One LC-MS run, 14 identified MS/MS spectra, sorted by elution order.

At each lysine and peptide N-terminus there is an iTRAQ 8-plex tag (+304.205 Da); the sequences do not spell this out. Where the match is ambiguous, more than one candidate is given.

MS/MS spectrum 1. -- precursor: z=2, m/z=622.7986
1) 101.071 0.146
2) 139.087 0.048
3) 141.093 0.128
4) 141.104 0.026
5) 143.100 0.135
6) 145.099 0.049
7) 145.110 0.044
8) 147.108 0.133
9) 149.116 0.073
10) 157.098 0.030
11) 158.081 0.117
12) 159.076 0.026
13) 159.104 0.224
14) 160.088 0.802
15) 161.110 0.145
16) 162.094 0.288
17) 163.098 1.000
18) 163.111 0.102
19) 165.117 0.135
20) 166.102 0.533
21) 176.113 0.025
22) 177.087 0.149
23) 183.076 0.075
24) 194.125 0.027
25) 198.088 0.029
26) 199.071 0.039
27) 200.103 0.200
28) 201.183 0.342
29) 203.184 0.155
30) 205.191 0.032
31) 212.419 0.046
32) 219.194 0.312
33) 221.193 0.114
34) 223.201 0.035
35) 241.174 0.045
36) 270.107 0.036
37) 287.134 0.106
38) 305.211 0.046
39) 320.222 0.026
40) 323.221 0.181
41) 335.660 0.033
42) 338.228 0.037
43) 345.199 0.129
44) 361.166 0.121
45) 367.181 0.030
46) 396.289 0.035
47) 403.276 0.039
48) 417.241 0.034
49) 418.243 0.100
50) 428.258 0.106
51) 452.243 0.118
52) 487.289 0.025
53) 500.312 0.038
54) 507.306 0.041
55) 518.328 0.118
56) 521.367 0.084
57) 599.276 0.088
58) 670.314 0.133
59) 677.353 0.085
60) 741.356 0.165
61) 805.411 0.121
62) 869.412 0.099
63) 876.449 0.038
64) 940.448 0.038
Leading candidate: M(ox)M(ox)AAQAQSA
Match confidence: very likely, 90%
Precursor error: -1.4 ppm; Intensity explained: 17%; Order not fixed by the main ion series: S8-A9
Ions assigned: [(101.071, "Imm-Q"), (159.076, "y2-H2O"), (177.087, "y2"), (287.134, "y3-H2O"), (305.211, "whole tag"), (452.243, "b1"), (599.276, "b2"), (670.314, "b3"), (677.353, "b4-CH4SO"), (741.356, "b4"), (805.411, "b5-CH4SO"), (869.412, "b5"), (876.449, "b6-CH4SO"), (940.448, "b6")]

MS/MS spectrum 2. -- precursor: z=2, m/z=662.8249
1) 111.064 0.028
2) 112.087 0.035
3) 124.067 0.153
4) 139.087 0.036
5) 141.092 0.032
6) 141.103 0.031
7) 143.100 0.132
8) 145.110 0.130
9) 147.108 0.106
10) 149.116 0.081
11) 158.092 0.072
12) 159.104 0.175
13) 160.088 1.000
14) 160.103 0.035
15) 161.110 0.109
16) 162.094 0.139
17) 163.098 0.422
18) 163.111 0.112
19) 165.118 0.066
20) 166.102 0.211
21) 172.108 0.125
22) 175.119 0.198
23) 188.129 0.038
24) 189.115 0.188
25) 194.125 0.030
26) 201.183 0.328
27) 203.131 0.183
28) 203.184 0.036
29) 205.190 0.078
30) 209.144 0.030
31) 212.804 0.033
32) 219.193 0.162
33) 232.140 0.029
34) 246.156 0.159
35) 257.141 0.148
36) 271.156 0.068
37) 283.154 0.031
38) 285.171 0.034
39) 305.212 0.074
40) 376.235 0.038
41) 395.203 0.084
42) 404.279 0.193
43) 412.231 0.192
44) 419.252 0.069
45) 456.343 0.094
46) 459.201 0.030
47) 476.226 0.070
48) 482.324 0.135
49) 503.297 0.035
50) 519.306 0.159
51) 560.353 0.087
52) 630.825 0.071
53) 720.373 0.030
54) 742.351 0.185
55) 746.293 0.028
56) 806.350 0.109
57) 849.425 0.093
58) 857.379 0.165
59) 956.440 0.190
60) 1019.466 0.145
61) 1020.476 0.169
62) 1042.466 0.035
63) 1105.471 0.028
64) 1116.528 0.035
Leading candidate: VDNSEPM(ox)GR
Match confidence: very likely, 90%
Precursor error: -3.3 ppm; Intensity explained: 18%; Order not fixed by the main ion series: N3-S4, P6-M7
Ions assigned: [(112.087, "Imm-R-NH3"), (158.092, "y1-NH3"), (175.119, "y1"), (232.140, "y2"), (305.212, "whole tag"), (404.279, "b1"), (412.231, "y4-CH4SO"), (459.201, "y4-NH3"), (476.226, "y4"), (519.306, "b2"), (630.825, "precursor-CH4SO^2"), (720.373, "b4"), (806.350, "y7"), (849.425, "b5")]

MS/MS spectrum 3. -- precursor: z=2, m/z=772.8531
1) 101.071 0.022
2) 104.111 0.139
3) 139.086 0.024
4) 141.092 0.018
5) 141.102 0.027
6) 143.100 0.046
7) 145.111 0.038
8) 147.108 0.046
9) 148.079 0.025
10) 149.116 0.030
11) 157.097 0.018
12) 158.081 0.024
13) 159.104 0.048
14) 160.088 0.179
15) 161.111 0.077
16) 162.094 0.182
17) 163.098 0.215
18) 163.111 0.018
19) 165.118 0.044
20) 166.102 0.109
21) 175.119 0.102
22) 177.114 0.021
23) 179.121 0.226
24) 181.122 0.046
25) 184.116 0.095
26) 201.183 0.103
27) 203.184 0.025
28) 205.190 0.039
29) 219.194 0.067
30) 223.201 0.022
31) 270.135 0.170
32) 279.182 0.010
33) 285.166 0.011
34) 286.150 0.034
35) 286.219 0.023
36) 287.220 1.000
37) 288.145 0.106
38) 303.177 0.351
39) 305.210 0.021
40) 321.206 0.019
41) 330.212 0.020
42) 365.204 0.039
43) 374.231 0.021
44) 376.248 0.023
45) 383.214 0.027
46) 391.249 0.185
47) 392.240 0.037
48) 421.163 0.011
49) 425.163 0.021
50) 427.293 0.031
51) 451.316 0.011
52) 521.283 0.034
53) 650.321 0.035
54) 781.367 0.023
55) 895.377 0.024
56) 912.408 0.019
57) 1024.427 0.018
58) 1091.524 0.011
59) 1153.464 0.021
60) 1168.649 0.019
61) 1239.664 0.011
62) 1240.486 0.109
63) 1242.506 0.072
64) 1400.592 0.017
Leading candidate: SEEMMQSDQR
Match confidence: near certain, 99%
Precursor error: +0.2 ppm; Intensity explained: 18%; Order not fixed by the main ion series: Q6-D8
Ions assigned: [(101.071, "Imm-Q"), (175.119, "y1"), (285.166, "y2-H2O"), (286.150, "y2-NH3"), (303.177, "y2"), (305.210, "whole tag"), (392.240, "b1"), (521.283, "b2"), (650.321, "b3"), (781.367, "b4"), (895.377, "y7"), (912.408, "b5"), (1024.427, "y8"), (1153.464, "y9"), (1242.506, "b8")]

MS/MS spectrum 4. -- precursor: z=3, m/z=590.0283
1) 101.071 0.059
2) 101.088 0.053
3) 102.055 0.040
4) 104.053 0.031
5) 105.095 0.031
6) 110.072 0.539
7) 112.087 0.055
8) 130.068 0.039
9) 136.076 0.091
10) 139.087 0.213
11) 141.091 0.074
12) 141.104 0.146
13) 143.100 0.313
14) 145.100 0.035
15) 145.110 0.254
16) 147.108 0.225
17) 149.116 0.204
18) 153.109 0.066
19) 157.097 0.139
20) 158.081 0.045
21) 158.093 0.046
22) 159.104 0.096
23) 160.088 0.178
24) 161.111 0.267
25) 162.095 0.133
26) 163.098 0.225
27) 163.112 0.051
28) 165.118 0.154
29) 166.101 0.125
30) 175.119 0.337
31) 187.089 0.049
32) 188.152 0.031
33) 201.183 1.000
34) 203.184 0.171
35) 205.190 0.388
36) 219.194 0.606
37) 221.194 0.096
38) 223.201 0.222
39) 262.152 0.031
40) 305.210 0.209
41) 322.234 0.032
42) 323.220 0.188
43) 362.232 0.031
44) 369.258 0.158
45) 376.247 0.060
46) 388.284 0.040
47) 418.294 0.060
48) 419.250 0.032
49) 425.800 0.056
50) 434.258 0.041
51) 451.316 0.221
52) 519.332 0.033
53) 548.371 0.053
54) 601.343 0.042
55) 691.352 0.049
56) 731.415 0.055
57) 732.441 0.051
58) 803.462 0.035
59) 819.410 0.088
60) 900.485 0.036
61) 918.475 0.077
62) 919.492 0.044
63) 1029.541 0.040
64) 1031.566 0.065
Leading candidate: KIVQSNAIMR
Match confidence: very likely, 90%
Precursor error: -1.1 ppm; Intensity explained: 14%; Order not fixed by the main ion series: S5-M9
Ions assigned: [(101.071, "Imm-Q"), (104.053, "Imm-M"), (112.087, "Imm-R-NH3"), (158.093, "y1-NH3"), (175.119, "y1"), (305.210, "whole tag"), (369.258, "b1^2"), (425.800, "b2^2"), (691.352, "y6"), (819.410, "y7"), (918.475, "y8"), (1031.566, "y9")]

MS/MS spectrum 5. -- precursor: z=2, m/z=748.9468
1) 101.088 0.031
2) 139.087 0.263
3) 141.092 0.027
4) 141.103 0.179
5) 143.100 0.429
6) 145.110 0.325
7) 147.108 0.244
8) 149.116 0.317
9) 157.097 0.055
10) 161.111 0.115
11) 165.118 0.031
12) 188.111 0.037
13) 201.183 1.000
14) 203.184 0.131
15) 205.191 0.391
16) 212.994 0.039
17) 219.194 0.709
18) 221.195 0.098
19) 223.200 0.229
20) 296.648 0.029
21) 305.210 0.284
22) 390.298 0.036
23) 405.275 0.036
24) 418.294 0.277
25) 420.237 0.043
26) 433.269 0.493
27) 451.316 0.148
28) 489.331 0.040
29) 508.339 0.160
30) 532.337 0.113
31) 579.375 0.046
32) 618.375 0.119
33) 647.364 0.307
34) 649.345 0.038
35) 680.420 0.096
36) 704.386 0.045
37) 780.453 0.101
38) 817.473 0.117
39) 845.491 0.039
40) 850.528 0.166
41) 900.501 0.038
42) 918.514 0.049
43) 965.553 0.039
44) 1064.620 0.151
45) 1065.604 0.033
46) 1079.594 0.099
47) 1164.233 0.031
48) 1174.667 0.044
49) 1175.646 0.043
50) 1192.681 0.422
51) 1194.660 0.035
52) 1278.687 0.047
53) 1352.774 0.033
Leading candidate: QVDGLTAGK
Match confidence: near certain, 99%
Precursor error: -1.9 ppm; Intensity explained: 27%; Order not fixed by the main ion series: none
Ions assigned: [(305.210, "whole tag"), (405.275, "a1"), (433.269, "b1"), (451.316, "y1"), (508.339, "y2"), (532.337, "b2"), (579.375, "y3"), (647.364, "b3"), (680.420, "y4"), (704.386, "b4"), (817.473, "b5"), (850.528, "y6"), (900.501, "b6-H2O"), (918.514, "b6"), (965.553, "y7"), (1064.620, "y8")]

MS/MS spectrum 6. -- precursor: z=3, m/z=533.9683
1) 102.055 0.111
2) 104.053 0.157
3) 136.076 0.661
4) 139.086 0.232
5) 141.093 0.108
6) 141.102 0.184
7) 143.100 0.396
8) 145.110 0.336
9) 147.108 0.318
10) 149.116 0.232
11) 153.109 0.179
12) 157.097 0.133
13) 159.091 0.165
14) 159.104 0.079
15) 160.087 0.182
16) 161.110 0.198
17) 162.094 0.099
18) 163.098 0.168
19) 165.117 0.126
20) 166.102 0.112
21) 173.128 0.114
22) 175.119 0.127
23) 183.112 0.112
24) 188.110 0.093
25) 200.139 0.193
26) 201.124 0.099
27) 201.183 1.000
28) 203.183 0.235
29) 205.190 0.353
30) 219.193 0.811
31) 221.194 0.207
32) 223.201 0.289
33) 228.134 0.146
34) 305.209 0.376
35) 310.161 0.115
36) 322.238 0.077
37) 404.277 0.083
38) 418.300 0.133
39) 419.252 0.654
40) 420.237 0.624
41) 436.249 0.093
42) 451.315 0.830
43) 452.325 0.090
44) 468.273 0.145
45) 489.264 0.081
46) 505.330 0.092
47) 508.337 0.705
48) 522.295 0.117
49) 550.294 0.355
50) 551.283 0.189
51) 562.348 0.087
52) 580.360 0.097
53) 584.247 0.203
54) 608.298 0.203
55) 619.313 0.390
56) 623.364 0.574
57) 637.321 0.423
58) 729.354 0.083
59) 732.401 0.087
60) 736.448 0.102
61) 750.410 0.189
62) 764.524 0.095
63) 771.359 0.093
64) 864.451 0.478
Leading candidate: NMSLNIDGK
Match confidence: near certain, 99%
Precursor error: -5.0 ppm; Intensity explained: 34%; Order not fixed by the main ion series: none
Ions assigned: [(104.053, "Imm-M"), (305.209, "whole tag"), (419.252, "b1"), (451.315, "y1"), (508.337, "y2"), (522.295, "a2"), (550.294, "b2"), (619.313, "b3-H2O"), (623.364, "y3"), (637.321, "b3"), (732.401, "b4-H2O"), (736.448, "y4"), (750.410, "b4"), (864.451, "b5")]

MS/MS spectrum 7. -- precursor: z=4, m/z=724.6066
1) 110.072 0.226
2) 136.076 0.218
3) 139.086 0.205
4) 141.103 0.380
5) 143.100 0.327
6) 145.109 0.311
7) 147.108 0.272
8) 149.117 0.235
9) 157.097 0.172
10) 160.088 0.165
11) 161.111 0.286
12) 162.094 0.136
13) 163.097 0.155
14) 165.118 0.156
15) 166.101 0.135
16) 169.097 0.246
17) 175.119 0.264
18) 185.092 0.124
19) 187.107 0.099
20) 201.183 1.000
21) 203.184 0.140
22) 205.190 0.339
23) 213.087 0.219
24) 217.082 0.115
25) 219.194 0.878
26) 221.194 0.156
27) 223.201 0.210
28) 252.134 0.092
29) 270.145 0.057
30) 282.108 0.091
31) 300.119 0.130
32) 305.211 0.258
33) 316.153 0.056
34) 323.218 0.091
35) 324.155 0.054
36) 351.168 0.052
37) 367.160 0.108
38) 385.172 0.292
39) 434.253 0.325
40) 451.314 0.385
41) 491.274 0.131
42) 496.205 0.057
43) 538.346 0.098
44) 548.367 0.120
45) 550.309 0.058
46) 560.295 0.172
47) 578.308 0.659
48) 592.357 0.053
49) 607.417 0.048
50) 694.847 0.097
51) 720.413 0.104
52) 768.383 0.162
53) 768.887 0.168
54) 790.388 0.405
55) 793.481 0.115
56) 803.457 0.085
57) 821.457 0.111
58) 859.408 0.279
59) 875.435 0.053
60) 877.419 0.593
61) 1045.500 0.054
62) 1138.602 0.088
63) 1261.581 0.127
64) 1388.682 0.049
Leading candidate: EGSPDSPATDVFSYSEEGEKR
Match confidence: near certain, 99%
Precursor error: -2.0 ppm; Intensity explained: 38%; Order not fixed by the main ion series: P4-D5, P7-A8, S13-Y14, S15-E17, G18-E19
Ions assigned: [(136.076, "Imm-Y"), (175.119, "y1"), (252.134, "internal-PAT-H2O"), (270.145, "internal-PAT"), (282.108, "internal-SPD-H2O"), (300.119, "internal-SPD"), (305.211, "whole tag"), (385.172, "internal-PATD"), (434.253, "b1"), (491.274, "b2"), (550.309, "a3"), (560.295, "b3-H2O"), (578.308, "b3"), (607.417, "y2"), (694.847, "y9^2"), (768.383, "y10^2"), (768.887, "y10^2 iso1"), (790.388, "b5"), (793.481, "y4"), (859.408, "b6-H2O"), (875.435, "y12^2"), (877.419, "b6"), (1045.500, "b8"), (1138.602, "y7"), (1261.581, "b10"), (1388.682, "y9")]

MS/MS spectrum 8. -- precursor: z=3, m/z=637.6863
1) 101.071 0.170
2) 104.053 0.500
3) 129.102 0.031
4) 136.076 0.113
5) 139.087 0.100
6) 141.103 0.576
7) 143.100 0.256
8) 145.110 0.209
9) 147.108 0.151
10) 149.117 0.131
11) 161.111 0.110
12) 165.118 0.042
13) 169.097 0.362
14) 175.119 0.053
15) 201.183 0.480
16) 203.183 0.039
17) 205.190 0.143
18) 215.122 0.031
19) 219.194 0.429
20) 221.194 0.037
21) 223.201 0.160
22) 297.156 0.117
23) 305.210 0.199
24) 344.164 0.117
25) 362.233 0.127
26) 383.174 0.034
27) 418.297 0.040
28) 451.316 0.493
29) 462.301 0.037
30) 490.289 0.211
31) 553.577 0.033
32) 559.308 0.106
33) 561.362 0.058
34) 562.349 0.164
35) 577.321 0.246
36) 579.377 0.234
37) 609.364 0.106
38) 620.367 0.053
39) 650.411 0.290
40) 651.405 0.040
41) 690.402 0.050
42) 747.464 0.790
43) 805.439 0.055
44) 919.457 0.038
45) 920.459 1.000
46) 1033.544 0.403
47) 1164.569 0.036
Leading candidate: GQSIDDLMPAQK
Match confidence: near certain, 99%
Precursor error: -1.2 ppm; Intensity explained: 67%; Order not fixed by the main ion series: none
Ions assigned: [(101.071, "Imm-Q"), (104.053, "Imm-M"), (141.103, "internal-PA-CO"), (169.097, "internal-PA"), (297.156, "internal-PAQ"), (305.210, "whole tag"), (362.233, "b1"), (451.316, "y1"), (462.301, "a2"), (490.289, "b2"), (559.308, "b3-H2O"), (561.362, "y2-H2O"), (562.349, "y2-NH3"), (577.321, "b3"), (579.377, "y2"), (650.411, "y3"), (690.402, "b4"), (747.464, "y4"), (805.439, "b5"), (920.459, "b6"), (1033.544, "b7")]

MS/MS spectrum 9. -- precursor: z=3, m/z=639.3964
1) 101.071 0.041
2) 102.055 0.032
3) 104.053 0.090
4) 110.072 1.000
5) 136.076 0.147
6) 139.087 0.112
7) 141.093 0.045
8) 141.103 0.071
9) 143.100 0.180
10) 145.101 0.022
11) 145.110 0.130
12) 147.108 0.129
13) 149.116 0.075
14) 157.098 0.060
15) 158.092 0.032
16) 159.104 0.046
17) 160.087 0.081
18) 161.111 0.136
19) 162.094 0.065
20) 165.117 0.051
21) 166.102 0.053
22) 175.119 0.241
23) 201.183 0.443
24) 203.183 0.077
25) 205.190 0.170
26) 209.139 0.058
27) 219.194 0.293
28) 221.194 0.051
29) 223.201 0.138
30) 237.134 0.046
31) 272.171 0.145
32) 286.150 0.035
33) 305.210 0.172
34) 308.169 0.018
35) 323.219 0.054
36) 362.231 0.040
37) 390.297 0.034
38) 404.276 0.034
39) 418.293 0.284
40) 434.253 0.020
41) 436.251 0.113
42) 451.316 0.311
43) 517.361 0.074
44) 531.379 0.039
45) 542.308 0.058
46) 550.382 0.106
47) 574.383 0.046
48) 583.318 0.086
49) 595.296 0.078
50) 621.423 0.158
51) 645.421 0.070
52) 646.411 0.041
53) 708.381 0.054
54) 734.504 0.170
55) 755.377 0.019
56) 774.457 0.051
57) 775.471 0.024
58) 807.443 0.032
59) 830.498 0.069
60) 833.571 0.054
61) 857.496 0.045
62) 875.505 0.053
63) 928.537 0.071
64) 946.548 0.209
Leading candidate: IVGAETAHVLAVK
Match confidence: near certain, 99%
Precursor error: -2.2 ppm; Intensity explained: 46%; Order not fixed by the main ion series: none
Ions assigned: [(102.055, "Imm-E"), (110.072, "Imm-H"), (157.098, "internal-VG"), (209.139, "internal-HV-CO"), (237.134, "internal-HV"), (305.210, "whole tag"), (308.169, "internal-AHV"), (390.297, "a1"), (418.293, "b1"), (451.316, "y1"), (517.361, "b2"), (542.308, "b8^2"), (550.382, "y2"), (574.383, "b3"), (621.423, "y3"), (645.421, "b4"), (734.504, "y4"), (774.457, "b5"), (833.571, "y5"), (857.496, "b6-H2O"), (875.505, "b6"), (928.537, "b7-H2O"), (946.548, "b7")]

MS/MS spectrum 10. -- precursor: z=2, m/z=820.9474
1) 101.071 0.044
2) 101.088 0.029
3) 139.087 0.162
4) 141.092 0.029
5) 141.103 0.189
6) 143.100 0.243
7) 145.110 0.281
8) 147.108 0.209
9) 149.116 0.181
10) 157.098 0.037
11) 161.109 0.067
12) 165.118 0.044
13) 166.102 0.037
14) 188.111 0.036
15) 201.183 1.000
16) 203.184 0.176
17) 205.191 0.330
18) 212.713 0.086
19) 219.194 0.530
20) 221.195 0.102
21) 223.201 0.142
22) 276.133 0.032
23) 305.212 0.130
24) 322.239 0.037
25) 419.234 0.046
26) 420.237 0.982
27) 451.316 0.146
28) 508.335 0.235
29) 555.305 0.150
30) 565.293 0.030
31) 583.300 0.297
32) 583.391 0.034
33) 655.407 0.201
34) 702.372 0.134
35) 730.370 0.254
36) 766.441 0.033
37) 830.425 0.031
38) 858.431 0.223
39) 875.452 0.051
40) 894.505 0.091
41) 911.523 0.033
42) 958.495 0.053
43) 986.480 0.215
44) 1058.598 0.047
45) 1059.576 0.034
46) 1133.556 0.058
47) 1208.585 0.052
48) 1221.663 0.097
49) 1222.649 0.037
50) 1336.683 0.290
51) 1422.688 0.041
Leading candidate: DYFQQFGK
Match confidence: near certain, 99%
Precursor error: -1.0 ppm; Intensity explained: 43%; Order not fixed by the main ion series: none
Ions assigned: [(101.071, "Imm-Q"), (276.133, "internal-FQ"), (305.212, "whole tag"), (420.237, "b1"), (451.316, "y1"), (508.335, "y2"), (555.305, "a2"), (565.293, "b2-H2O"), (583.300, "b2"), (655.407, "y3"), (702.372, "a3"), (730.370, "b3"), (766.441, "y4-NH3"), (858.431, "b4"), (894.505, "y5-NH3"), (911.523, "y5"), (958.495, "a5"), (986.480, "b5"), (1058.598, "y6"), (1133.556, "b6"), (1221.663, "y7")]

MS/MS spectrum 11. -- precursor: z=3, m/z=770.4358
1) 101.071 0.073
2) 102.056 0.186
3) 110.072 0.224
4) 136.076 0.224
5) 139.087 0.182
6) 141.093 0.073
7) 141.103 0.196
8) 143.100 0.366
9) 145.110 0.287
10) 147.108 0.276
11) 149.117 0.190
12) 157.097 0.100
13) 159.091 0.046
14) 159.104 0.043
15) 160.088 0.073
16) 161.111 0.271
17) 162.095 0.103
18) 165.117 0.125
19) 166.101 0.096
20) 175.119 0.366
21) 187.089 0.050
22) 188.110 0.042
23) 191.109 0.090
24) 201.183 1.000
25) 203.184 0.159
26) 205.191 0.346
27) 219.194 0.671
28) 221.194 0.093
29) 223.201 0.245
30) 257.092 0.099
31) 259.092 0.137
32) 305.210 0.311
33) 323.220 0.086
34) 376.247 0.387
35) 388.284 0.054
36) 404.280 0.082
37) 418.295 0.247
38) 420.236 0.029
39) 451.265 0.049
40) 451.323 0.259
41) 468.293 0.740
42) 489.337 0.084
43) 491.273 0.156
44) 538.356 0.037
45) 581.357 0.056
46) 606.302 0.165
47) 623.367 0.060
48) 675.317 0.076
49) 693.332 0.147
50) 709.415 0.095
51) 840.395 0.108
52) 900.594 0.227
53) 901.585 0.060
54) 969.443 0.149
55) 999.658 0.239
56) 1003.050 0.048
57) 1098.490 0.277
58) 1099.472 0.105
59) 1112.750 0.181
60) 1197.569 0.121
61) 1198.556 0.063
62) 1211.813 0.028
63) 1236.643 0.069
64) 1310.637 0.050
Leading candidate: ADDSFEEVIVKPPVR
Match confidence: near certain, 99%
Precursor error: -1.4 ppm; Intensity explained: 35%; Order not fixed by the main ion series: P12-V14
Ions assigned: [(102.056, "Imm-E"), (175.119, "y1"), (305.210, "whole tag"), (376.247, "b1"), (451.265, "y4-NH3"), (468.293, "y4"), (491.273, "b2"), (606.302, "b3"), (675.317, "b4-H2O"), (693.332, "b4"), (840.395, "b5"), (900.594, "y5"), (969.443, "b6"), (999.658, "y6"), (1098.490, "b7"), (1112.750, "y7"), (1197.569, "b8"), (1211.813, "y8"), (1310.637, "b9")]

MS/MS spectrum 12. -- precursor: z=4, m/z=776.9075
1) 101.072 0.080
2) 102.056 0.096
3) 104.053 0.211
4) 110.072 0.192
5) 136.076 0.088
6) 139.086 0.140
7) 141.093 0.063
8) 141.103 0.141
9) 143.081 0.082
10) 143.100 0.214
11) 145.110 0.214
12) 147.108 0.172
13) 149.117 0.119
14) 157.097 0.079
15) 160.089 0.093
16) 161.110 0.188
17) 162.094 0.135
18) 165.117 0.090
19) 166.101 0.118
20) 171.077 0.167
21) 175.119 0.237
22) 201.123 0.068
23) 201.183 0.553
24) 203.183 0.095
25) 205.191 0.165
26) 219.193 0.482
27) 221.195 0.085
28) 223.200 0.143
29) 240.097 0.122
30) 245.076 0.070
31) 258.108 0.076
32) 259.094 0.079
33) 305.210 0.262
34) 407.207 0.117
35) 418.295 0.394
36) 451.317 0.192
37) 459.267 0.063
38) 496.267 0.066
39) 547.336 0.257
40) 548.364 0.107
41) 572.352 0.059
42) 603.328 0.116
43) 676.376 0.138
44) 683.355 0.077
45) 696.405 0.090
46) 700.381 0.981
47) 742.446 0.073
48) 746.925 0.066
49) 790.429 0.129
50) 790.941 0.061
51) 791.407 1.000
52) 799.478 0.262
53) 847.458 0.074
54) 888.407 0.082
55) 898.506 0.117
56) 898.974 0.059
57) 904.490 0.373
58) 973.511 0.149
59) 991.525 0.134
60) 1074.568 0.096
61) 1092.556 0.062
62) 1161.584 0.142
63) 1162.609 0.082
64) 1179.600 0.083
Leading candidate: LEEDISTSMTNSTATSKPPVTMR
Match confidence: near certain, 99%
Precursor error: +0.6 ppm; Intensity explained: 51%; Order not fixed by the main ion series: M9-T10, A14-K17, P19-V20, T21-M22
Ions assigned: [(102.056, "Imm-E"), (104.053, "Imm-M"), (175.119, "y1"), (201.123, "internal-IS"), (245.076, "internal-ED"), (259.094, "internal-EE"), (305.210, "whole tag"), (407.207, "y3"), (418.295, "b1"), (547.336, "b2"), (603.328, "y5"), (676.376, "b3"), (683.355, "y6-NH3"), (696.405, "y10^2"), (700.381, "y6"), (746.925, "y11^2"), (790.429, "y12^2"), (791.407, "b4"), (847.458, "y13^2"), (904.490, "b5"), (973.511, "b6-H2O"), (991.525, "b6"), (1074.568, "b7-H2O"), (1092.556, "b7"), (1161.584, "b8-H2O"), (1179.600, "b8")]

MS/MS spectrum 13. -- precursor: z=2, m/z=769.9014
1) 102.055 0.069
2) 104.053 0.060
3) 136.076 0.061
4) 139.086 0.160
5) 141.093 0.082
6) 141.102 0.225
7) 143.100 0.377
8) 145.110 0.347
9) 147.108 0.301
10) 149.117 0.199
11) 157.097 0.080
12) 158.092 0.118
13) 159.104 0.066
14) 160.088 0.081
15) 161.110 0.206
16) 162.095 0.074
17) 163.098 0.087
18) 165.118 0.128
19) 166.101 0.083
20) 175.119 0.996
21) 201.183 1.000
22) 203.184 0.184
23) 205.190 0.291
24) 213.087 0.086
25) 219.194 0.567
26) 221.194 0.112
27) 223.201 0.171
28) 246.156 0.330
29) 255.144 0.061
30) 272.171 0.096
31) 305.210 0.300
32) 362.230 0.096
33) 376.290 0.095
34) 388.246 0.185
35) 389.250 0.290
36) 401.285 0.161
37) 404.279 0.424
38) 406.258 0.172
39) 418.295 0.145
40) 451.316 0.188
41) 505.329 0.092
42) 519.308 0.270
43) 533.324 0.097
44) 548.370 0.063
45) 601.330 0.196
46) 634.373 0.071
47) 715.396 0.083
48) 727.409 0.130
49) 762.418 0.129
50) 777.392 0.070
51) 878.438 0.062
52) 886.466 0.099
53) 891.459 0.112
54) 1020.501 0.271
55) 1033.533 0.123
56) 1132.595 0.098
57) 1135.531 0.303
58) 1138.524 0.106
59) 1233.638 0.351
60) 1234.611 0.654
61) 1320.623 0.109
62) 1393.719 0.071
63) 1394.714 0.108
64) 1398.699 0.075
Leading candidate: VDEETMELIR
Match confidence: near certain, 99%
Precursor error: -5.3 ppm; Intensity explained: 28%; Order not fixed by the main ion series: M6-E7
Ions assigned: [(102.055, "Imm-E"), (104.053, "Imm-M"), (158.092, "y1-NH3"), (175.119, "y1"), (305.210, "whole tag"), (401.285, "y3"), (404.279, "b1"), (519.308, "b2"), (762.418, "y6"), (777.392, "b4"), (878.438, "b5"), (891.459, "y7"), (1020.501, "y8"), (1135.531, "y9"), (1138.524, "b7")]
Probable second peptide in the scan: TVFGVEPDLTR [z=2] - y3 389.250, b2 505.329, y5 601.330, y8 886.466, y9 1033.533, y10 1132.595

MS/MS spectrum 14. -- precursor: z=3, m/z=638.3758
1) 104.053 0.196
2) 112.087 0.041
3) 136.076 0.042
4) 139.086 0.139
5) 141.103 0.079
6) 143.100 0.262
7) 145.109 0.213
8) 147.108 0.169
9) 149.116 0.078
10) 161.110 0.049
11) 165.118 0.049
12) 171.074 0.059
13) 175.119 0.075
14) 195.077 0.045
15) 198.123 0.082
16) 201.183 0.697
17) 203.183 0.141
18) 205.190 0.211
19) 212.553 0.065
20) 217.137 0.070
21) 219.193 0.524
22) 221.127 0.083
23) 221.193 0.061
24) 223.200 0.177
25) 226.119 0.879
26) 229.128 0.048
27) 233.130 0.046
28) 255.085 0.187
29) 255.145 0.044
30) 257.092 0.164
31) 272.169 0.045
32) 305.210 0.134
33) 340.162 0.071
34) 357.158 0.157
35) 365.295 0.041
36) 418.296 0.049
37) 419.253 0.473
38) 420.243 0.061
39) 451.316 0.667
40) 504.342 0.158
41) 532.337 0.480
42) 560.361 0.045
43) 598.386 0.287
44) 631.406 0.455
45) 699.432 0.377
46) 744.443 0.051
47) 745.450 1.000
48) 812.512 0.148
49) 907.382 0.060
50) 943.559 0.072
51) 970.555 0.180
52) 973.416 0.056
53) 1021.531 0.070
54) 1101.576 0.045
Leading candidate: NIVNPQMITFK
Match confidence: near certain, 99%
Precursor error: -0.5 ppm; Intensity explained: 57%; Order not fixed by the main ion series: P5-Q6
Ions assigned: [(104.053, "Imm-M"), (198.123, "internal-PQ-CO"), (226.119, "internal-PQ"), (305.210, "whole tag"), (340.162, "internal-NPQ"), (357.158, "internal-PQM"), (419.253, "b1"), (451.316, "y1"), (504.342, "a2"), (532.337, "b2"), (598.386, "y2"), (631.406, "b3"), (699.432, "y3"), (745.450, "b4"), (812.512, "y4"), (943.559, "y5"), (970.555, "b6")]

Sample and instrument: Origin (species): Acanthochromis polyacanthus. Sample details: material: whole brain; time: juvenile, 5 weeks old; extract: protein, tryptic peptides, SCX fractionated; mixed channels: control and elevated CO2 (short-term, long-term, inter-generational) for sensitive and tolerant parental phenotypes. The proteins had been digested by trypsin. Instrument: Q Exactive HF.